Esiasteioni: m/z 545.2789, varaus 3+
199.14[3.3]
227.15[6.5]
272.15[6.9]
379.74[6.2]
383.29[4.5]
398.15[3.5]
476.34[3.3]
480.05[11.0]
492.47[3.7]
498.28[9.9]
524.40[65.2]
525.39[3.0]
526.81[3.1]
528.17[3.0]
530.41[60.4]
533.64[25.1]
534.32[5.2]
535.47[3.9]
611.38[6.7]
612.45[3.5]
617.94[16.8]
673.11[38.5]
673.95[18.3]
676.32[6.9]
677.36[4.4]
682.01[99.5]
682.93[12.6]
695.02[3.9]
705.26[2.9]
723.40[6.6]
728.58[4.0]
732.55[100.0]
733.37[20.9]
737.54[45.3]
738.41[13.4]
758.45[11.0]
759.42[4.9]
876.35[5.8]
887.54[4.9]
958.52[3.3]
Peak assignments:
y3 +HVK 383.29
y4 +D 498.28
y5 +L 611.38
y6 +F 758.45
y6++ 379.74
y7 +E 887.54
y8 +A 958.52
y8++ 480.05
y10++ +FE 617.94
y11++ +Q 682.01
y12++ +T 732.55
b2 +(+57.02)-IT 272.15
b5 +QFE 676.32
b7 +AE 876.35
b11++ 695.02
y12-H2O++ 723.40
y5 M+1 612.45
y6 M+1 759.42
Proposed peptide: (+57.02)-ITQFEAEFLDHVK
Estimated probability: 85%
Molecular formula: C75H112N18O23
Theoretical neutral mass: 1632.8148 Da
Precursor mass error: +0.1 ppm
Intensity explained: 47%
Residues the ladder does not order: F4-E5, V12-K13

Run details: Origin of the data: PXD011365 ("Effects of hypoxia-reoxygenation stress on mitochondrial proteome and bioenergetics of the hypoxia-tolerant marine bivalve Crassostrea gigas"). The sample material stems from Magallana gigas. Conditions of this sample: material: gill mitochondria; extract: phosphoprotein-enriched mitochondrial proteins. Proteolysis: trypsin. Spectra were acquired by CID fragmentation. Expect fragment mass errors of up to 0.5 m/z.